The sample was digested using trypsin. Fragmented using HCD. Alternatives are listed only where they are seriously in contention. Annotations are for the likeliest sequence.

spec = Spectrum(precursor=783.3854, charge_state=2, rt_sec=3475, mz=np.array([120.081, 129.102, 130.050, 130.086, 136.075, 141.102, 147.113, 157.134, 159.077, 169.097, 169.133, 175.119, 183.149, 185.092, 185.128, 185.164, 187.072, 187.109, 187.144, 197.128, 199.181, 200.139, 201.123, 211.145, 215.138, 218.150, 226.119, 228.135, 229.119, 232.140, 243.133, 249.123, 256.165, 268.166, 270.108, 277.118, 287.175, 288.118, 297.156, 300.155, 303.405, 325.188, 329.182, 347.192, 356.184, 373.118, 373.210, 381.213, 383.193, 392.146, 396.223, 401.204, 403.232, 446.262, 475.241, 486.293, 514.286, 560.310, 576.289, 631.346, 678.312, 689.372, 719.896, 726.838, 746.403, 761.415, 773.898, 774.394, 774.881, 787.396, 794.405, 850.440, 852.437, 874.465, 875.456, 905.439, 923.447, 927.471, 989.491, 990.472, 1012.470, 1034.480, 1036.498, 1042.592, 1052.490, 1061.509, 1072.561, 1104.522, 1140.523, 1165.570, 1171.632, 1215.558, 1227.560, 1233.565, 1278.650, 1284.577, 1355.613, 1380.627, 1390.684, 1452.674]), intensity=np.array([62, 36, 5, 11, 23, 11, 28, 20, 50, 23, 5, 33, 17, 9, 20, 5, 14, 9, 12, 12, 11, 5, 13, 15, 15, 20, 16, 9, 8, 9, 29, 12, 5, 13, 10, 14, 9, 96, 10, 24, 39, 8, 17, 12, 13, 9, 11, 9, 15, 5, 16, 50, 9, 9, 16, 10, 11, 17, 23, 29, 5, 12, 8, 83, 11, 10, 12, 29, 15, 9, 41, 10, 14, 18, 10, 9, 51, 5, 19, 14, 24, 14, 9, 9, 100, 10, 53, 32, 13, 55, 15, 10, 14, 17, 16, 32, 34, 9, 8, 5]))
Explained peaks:
* 147.113 = y1 +K
* 218.150 = y2 +A
* 347.192 = y3 +E
* 446.262 = y4 +V
* 560.310 = y5 +N
* 631.346 = y6 +A
* 794.405 = y7 +Y
* 923.447 = y8 +E
* 1052.490 = y9 +E
* 1165.570 = y10 +L
* 1278.650 = y11 +L
* 159.077 = b2 +TG
* 288.118 = b3 +E
* 401.204 = b4 +L
* 514.286 = b5 +L
* 129.102 = y1-H2O
* 130.086 = y1-NH3
* 200.139 = y2-H2O
* 201.123 = y2-NH3
* 329.182 = y3-H2O
* 905.439 = y8-H2O
* 1034.480 = y9-H2O
* 1390.684 = y12-NH3
* 270.108 = b3-H2O
* 383.193 = b4-H2O
* 373.210 = a4
* 486.293 = a5
* 774.881 = p-NH3 2+
* 300.155 = internal GEL
* 136.075 = imm Y
Match: TGELLEEYANVEAK
Posterior probability: 99%
Mods: none | Precursor error: -3.7 ppm | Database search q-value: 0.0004 | Precursor neutral mass: 1564.756 Da | Order not shown by the fragments: T1-G2